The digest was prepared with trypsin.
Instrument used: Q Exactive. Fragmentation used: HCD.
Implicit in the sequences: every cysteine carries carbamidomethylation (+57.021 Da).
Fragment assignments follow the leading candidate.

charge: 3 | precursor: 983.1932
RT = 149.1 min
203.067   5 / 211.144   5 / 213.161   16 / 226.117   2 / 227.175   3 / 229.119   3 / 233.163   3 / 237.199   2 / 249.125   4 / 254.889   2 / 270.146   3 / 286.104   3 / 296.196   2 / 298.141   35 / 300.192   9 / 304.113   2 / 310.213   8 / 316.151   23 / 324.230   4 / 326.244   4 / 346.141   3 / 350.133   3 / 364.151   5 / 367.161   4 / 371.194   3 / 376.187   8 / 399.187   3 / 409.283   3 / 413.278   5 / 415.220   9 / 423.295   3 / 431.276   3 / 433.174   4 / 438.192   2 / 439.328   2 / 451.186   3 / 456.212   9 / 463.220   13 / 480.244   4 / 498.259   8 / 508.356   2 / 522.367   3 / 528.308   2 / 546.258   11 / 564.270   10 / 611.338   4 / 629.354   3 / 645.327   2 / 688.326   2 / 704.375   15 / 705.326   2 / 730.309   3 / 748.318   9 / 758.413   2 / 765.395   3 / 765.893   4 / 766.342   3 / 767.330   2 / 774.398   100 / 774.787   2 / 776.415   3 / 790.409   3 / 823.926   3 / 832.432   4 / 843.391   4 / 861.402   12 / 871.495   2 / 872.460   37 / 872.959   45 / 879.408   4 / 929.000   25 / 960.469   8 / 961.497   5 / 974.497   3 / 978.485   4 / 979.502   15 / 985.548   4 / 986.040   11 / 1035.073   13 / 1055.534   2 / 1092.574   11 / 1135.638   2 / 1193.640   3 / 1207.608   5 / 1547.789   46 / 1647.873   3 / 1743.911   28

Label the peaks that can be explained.
431.276 → y_4
704.375 → y_7 +GSE
832.432 → y_8 +Q
979.502 → y_9 +F
1092.574 → y_10 +I
1207.608 → y_11 +D
1547.789 → y_15
774.398 → y_15++
823.926 → y_16++ +V
1743.911 → y_17 +P
872.460 → y_17++
929.000 → y_18++ +L
985.548 → y_19++ +L
1035.073 → y_20++ +V
203.067 → b_2 +DS
316.151 → b_3 +I
463.220 → b_4 +F
564.270 → b_5 +T
879.408 → b_8 +DSI
978.485 → b_9 +V
961.497 → y_9-H2O
645.327 → y_12-NH3++
765.395 → y_15-H2O++
765.893 → y_15-NH3++
298.141 → b_3-H2O
546.258 → b_5-H2O
748.318 → b_7-H2O
861.402 → b_8-H2O
960.469 → b_9-H2O
211.144 → int. LP
213.161 → int. IV
227.175 → int. LL
229.119 → int. DI
249.125 → int. FT
286.104 → int. TDS-H2O
300.192 → int. SIV
304.113 → int. TDS
310.213 → int. LPV
324.230 → int. LLP
326.244 → int. IVL
346.141 → int. FTD-H2O
364.151 → int. FTD
376.187 → int. DIF
413.278 → int. SIVL
415.220 → int. DSIV
423.295 → int. VLLP
439.328 → int. IVLL
451.186 → int. FTDS
456.212 → int. PGSVD
872.959 → y_17++ isotope

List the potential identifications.
DSIFTDSIVLLPVPGSVDIFQGSEGAKR
Confidence: firm

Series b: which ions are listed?
b2, b3, b4, b5, b8 and b9.

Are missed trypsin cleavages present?
1, namely after K27.